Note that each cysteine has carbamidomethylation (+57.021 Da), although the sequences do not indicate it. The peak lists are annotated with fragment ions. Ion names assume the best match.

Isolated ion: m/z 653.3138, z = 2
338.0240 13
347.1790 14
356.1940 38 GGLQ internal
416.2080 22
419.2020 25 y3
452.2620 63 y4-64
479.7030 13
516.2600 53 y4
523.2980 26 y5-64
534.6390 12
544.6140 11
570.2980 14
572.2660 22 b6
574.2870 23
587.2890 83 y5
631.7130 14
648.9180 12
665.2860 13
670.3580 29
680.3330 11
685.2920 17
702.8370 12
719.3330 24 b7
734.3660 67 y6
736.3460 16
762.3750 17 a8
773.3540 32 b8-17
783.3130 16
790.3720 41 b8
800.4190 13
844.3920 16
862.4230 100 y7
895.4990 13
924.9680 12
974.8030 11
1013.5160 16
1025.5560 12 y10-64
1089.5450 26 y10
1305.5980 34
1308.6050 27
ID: SEGGLQFAPPM[+15.9949]R
Chance of being right: 99%
Modified residues: oxidation on M11
Formula: C56H88N16O18S
Cleavages seen: 6 of 11
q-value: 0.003
Termini: one end was not made by the enzyme
Order not fixed by the main ion series: S1-E2, G3-L5, P10-R12

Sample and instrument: Enzyme used for proteolysis: trypsin. MS/MS acquired on timsTOF Pro.